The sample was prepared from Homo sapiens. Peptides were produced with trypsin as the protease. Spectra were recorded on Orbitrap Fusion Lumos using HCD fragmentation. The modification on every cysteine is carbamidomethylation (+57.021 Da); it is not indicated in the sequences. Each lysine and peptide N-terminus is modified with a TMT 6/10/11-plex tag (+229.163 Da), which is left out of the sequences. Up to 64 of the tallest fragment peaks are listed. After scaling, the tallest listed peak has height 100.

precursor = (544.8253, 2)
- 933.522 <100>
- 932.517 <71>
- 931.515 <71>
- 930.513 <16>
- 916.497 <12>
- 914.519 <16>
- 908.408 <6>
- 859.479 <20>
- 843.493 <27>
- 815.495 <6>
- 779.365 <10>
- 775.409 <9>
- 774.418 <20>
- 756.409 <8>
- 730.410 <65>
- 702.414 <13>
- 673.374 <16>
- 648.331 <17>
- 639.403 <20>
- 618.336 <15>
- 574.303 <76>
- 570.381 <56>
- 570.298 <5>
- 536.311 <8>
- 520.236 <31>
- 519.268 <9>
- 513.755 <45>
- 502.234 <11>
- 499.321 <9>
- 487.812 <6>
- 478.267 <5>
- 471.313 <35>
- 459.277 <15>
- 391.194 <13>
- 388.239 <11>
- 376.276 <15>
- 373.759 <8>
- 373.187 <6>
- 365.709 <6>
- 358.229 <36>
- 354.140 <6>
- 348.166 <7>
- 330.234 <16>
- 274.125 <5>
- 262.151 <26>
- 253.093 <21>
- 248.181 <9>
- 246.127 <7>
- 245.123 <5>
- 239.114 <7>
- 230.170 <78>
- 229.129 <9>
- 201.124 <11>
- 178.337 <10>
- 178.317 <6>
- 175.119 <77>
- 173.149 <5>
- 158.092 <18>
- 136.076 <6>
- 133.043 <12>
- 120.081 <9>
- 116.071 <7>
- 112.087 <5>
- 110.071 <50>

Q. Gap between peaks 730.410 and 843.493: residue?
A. The separation is 113.083, consistent with leucine or isoleucine (L/I) at residue mass 113.084.

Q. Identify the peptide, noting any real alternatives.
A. QLVCLAR
Conf.: 99%

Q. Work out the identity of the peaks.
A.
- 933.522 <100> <none>
- 932.517 <71> <none>
- 931.515 <71> <none>
- 930.513 <16> <none>
- 916.497 <12> <none>
- 914.519 <16> <b6>
- 908.408 <6> <none>
- 859.479 <20> <none>
- 843.493 <27> <b5>
- 815.495 <6> <a5>
- 779.365 <10> <none>
- 775.409 <9> <none>
- 774.418 <20> <none>
- 756.409 <8> <none>
- 730.410 <65> <b4>
- 702.414 <13> <a4>
- 673.374 <16> <none>
- 648.331 <17> <none>
- 639.403 <20> <none>
- 618.336 <15> <y5>
- 574.303 <76> <none>
- 570.381 <56> <b3>
- 570.298 <5> <none>
- 536.311 <8> <prec-NH3(2+)>
- 520.236 <31> <none>
- 519.268 <9> <y4>
- 513.755 <45> <none>
- 502.234 <11> <y4-NH3>
- 499.321 <9> <none>
- 487.812 <6> <none>
- 478.267 <5> <none>
- 471.313 <35> <b2>
- 459.277 <15> <none>
- 391.194 <13> <none>
- 388.239 <11> <none>
- 376.276 <15> <none>
- 373.759 <8> <none>
- 373.187 <6> <LVC internal>
- 365.709 <6> <none>
- 358.229 <36> <b1>
- 354.140 <6> <none>
- 348.166 <7> <none>
- 330.234 <16> <a1>
- 274.125 <5> <none>
- 262.151 <26> <none>
- 253.093 <21> <none>
- 248.181 <9> <none>
- 246.127 <7> <none>
- 245.123 <5> <none>
- 239.114 <7> <none>
- 230.170 <78> <cleaved tag>
- 229.129 <9> <y2-NH3>
- 201.124 <11> <none>
- 178.337 <10> <none>
- 178.317 <6> <none>
- 175.119 <77> <y1>
- 173.149 <5> <none>
- 158.092 <18> <y1-NH3>
- 136.076 <6> <none>
- 133.043 <12> <C(cam) immonium>
- 120.081 <9> <none>
- 116.071 <7> <none>
- 112.087 <5> <R-NH3 immonium>
- 110.071 <50> <none>

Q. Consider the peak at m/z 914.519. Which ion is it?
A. m/z 914.519 represents b6, namely the first 6 residues (QLVCLA), charge 1+.

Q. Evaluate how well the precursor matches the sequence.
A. Error in ppm: -1.3 (calculated m/z 544.8260).

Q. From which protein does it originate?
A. ATP-binding cassette sub-family C member 3 (ABCC3, O15438), residues 1432 to 1438 (other genes whose proteins hold it: 2).

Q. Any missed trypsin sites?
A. Count: 0.